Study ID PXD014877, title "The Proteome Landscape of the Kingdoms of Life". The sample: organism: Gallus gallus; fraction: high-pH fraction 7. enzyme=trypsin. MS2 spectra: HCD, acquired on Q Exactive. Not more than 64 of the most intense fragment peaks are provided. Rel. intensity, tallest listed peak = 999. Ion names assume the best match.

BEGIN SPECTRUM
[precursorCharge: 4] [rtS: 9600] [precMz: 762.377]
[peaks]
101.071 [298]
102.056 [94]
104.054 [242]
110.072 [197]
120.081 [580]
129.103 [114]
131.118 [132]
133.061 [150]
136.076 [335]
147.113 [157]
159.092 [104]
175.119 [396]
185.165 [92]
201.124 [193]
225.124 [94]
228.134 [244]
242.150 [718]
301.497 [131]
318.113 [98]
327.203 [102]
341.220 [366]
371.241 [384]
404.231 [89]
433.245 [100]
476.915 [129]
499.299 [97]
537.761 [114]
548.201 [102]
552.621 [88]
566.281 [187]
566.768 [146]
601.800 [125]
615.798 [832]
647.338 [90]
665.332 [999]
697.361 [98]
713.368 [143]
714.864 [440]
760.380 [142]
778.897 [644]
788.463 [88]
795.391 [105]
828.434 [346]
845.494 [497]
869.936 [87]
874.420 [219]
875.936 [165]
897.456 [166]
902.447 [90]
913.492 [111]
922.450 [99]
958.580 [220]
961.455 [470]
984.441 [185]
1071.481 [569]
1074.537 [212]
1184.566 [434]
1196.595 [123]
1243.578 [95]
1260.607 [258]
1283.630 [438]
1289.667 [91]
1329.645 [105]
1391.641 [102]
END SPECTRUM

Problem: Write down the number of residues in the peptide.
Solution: The peptide is 28 residues long.

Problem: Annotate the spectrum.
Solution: y(1) +R 175.119, y(3) +PV 371.241, y(4) +Q 499.299, y(6) +NM(ox) 760.380, y(7) +N 874.420, y(8) +S 961.455, y(9) +L 1074.537, y(11) +GE 1260.607, y(12) +M 1391.641, b(12)^2+ 615.798, b(13) +V 1329.645, b(13)^2+ 665.332, b(14)^2+ +V 714.864, b(14)^3+ 476.915, b(15)^2+ +Q 778.897, b(16)^2+ +V 828.434, b(16)^3+ 552.621, y(8)-CH4SO 897.456, y(11)-NH3 1243.578, int. LS 201.124, int. LN 228.134, int. MGE 318.113, int. VVQ 327.203, imm(Q) 101.071, imm(E) 102.056, imm(M) 104.054, imm(H) 110.072

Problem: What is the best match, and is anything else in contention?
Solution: HVDAHATLNDGVVVQVMGELSNNM(ox)QPVR
Confidence: near certain
Probably co-isolated: LQVISDFDMTLSR [z=2] - b(2) 242.150, b(3) 341.220, y(8) 984.441, y(9) 1071.481, y(10) 1184.566, y(11) 1283.630